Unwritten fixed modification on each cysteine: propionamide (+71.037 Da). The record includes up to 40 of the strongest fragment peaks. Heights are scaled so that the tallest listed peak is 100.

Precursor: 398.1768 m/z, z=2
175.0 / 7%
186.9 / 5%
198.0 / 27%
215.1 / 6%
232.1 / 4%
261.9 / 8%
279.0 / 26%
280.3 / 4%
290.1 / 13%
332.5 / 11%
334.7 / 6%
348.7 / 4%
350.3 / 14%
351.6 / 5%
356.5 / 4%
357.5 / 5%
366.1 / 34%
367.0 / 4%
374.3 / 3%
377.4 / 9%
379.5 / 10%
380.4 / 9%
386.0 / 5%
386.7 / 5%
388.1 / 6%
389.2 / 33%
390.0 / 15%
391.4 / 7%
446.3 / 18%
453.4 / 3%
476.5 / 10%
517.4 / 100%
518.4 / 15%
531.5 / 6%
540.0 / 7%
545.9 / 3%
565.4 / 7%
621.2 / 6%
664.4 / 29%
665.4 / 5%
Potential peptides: {"MM(+15.99)AGVDR": "probable"}
Modifications: oxidation on M2
Calculated mass: 794.3415 Da
Share of listed intensity explained: 47%
Protein: Uncharacterized protein (CPZ25_000625, A0A4P9C3F6)
Location: 124-130
Residues whose order the peaks leave open: G4-V5
Peaks accounted for:
- 175.0: y1
- 279.0: b2
- 290.1: y2
- 350.3: b3
- 446.3: y4
- 517.4: y5
- 518.4: y5 13C
- 621.2: b6
- 664.4: y6
- 665.4: y6 13C

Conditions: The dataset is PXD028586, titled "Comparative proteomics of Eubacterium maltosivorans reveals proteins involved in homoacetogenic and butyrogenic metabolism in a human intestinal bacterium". This one is from Eubacterium maltosivorans. Eubacterium maltosivorans, a human intestinal acetogen, was grown on lactate plus acetate, on H2/CO2, or on glucose to find proteins involved in lactate use and in the Wood-Ljungdahl pathway. Cell proteomes from each growth condition (three biological replicates each) were compared. Sample details: material: cells; time: late exponential phase. The proteins were cleaved with trypsin. Instrument = LTQ Orbitrap; fragmentation = CID. Expect fragment mass errors of up to 0.5 m/z.